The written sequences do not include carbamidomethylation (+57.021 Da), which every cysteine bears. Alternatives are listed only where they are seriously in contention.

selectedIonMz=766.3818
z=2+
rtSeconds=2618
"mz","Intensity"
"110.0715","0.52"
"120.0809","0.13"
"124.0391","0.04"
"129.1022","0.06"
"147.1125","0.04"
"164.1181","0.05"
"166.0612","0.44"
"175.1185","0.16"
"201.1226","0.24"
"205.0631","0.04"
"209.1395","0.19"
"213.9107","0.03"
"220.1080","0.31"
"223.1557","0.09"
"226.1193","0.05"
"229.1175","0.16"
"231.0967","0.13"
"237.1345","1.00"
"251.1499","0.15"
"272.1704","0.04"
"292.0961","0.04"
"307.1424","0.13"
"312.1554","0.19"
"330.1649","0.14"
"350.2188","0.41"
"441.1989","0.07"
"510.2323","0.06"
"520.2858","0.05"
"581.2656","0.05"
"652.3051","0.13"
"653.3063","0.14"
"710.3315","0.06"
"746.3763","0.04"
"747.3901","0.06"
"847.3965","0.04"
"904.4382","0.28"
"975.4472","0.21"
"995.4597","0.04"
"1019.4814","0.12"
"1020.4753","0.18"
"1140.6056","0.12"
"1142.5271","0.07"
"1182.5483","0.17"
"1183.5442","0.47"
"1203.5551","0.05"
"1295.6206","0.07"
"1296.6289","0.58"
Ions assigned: [(110.0715, "H immonium"), (120.0809, "F immonium"), (175.1185, "y1"), (209.1395, "a2"), (223.1557, "int(HL-CO)"), (231.0967, "int(ET)"), (237.1345, "b2"), (251.1499, "int(HL)"), (272.1704, "y2"), (350.2188, "b3"), (520.2858, "y4"), (746.3763, "y6"), (904.4382, "y8"), (1019.4814, "y9"), (1182.5483, "y10"), (1295.6206, "y11")]
Best match: VHLYDGTPETFPR
Estimated probability: 0.99
Modifications: none
Chemical formula: C70H102N18O21
Calculated mass: 1530.7467 Da
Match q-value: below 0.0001
Observed mass: 1530.749 Da

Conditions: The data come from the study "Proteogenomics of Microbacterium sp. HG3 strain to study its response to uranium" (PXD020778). Taxonomy: Microbacterium sp. Sample conditions: strain: HG3. Digested with trypsin. Acquired on Q Exactive HF.